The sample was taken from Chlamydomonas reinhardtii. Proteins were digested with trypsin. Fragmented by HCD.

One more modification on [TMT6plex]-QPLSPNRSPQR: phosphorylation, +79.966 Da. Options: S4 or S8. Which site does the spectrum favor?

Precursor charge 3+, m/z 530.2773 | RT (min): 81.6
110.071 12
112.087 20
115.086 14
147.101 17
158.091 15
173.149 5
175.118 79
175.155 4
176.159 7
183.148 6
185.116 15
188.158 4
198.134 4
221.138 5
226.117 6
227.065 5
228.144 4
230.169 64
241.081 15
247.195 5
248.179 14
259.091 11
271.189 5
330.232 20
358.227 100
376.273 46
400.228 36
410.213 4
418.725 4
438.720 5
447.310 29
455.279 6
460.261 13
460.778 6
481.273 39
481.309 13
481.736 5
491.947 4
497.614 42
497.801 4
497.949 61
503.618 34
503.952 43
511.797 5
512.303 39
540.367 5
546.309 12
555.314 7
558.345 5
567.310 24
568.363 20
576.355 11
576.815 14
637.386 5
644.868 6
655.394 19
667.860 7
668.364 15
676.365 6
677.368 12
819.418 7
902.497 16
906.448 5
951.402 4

Modification at S8 explains b(7)^2 at 511.797 and b(4) at 655.394; modification at S4 does not. The modification is placed on S8, which gives [TMT6plex]-QPLSPNRS[Phospho]PQR.

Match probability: 99%
Assignments:
112.09,R-NH3 immonium
158.09,y(1)-NH3
175.12,y(1)
230.17,tag ion
330.23,a(1)
358.23,b(1)
400.23,y(3)
418.73,y(7)-H3PO4^2
455.28,b(2)
497.61,prec-H3PO4^3
497.95,prec-H3PO4^3 13C
511.80,b(7)^2
540.37,a(3)
546.31,b(8)-H3PO4^2
567.31,y(10)-H3PO4^2
568.36,b(3)
637.39,b(4)-H2O
655.39,b(4)